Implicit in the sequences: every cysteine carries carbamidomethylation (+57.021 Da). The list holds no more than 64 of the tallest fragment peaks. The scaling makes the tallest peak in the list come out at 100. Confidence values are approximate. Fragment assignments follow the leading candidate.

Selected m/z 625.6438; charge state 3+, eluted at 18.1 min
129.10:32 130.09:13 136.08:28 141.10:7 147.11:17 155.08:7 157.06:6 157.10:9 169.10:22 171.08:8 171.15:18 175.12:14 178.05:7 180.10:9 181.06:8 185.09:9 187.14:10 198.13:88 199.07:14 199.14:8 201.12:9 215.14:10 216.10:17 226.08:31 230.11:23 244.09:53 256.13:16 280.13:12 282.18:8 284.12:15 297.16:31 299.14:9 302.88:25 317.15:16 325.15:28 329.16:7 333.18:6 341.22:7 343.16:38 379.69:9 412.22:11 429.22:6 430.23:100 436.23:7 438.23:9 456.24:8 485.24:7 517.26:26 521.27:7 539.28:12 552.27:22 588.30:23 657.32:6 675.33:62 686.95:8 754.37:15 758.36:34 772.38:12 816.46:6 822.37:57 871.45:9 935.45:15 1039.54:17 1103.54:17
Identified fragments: y1-H2O at 129.10, y1-NH3 at 130.09, internal PA-CO at 141.10, y1 at 147.11, internal PG at 155.08, internal SP-CO at 157.10, internal PA at 169.10, internal SP at 185.09, internal LT-CO at 187.14, internal LT at 215.14, a2 at 216.10, b2-H2O at 226.08, internal TQ at 230.11, b2 at 244.09, internal SPA at 256.13, internal PAI at 282.18, internal PGE at 284.12, internal TQS-H2O at 299.14, internal TQS at 317.15, b3-H2O at 325.15, y7-H2O^2+ at 329.16, y3 at 333.18, b3 at 343.16, y4-H2O at 412.22, internal PAIM[+15.9949] at 429.22, y4 at 430.23, b4-H2O at 438.23, b4 at 456.24, y5 at 517.26, b5-H2O at 539.28, y11^2+ at 552.27, y6 at 588.30, y7-H2O at 657.32, y7 at 675.33, b7-H2O at 754.37, y15-NH3^2+ at 758.36, b7 at 772.38, y8 at 822.37, y9-CH4SO at 871.45, y9 at 935.45, y11-CH4SO at 1039.54, y11 at 1103.54
Call: ENVLTQSPAIM[+15.9949]SASPGEK (99%)
PTMs: oxidation on M11 | Elemental formula: C78H131N21O30S | Monoisotopic mass: 1873.9091 Da | Error: +0.2 ppm | Bonds covered: 12 of 17 | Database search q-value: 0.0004 | Residues the ladder does not order: E1-N2, T5-S7, P8-A9, G16-E17

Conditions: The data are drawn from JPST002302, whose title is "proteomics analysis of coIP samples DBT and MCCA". Organism of origin: Mus musculus. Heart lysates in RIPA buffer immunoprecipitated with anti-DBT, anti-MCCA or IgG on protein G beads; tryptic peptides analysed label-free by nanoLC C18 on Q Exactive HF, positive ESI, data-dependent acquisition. Protein cleavage by trypsin. Dissociation method: HCD.